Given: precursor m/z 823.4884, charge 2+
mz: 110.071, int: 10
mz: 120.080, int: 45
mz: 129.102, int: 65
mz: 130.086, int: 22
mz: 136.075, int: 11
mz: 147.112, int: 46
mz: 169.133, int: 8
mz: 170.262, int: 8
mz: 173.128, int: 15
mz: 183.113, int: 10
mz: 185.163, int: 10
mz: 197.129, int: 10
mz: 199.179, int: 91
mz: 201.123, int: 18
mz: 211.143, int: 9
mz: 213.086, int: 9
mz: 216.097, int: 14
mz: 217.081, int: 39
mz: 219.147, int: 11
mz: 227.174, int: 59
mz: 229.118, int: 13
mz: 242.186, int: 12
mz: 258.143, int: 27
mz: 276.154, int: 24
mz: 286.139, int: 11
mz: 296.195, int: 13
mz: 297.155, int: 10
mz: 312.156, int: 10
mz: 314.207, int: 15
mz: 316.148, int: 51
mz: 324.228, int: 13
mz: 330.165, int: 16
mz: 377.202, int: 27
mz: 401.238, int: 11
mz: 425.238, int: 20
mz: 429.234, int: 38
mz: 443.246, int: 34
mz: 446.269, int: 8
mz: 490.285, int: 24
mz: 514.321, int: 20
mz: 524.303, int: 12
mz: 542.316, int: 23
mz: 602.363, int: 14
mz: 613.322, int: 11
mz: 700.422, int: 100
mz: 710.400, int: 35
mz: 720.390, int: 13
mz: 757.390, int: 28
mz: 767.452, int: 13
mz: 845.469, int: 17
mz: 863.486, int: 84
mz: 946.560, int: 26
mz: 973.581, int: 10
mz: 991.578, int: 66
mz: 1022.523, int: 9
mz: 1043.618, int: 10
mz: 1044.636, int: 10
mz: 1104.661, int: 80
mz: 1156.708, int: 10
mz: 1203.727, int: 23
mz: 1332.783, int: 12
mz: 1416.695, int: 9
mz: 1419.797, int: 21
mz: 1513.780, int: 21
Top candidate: LLSEVIKYPILTEK
How sure: high, 99%
Precursor error: -4.8 ppm; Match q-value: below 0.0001; Neutral mass: 1644.962 Da
Fragment ions: 129.102: y1-H2O, 130.086: y1-NH3, 136.075: immonium Y, 147.112: y1, 173.128: LS-CO internal, 183.113: LS-H2O internal, 199.179: a2, 201.123: LS internal, 211.143: PI internal, 217.081: SE internal, 227.174: b2, 229.118: EV internal, 242.186: IK internal, 258.143: y2-H2O, 276.154: y2, 296.195: b3-H2O, 312.156: LSE-H2O internal, 314.207: b3, 316.148: SEV internal, 324.228: PIL internal, 330.165: LSE internal, 377.202: y3, 425.238: b4-H2O, 429.234: LSEV internal, 443.246: b4, 490.285: y4, 514.321: a5, 524.303: b5-H2O, 542.316: b5, 602.363: y10 2+, 700.422: y6, 710.400: y12 2+, 845.469: y7-H2O, 863.486: y7, 946.560: b8, 973.581: y8-H2O, 991.578: y8, 1043.618: b9, 1104.661: y9, 1156.708: b10, 1203.727: y10, 1332.783: y11, 1419.797: y12

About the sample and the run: The protease here was trypsin. Instrument: Orbitrap Exploris 480 (fragmentation by HCD).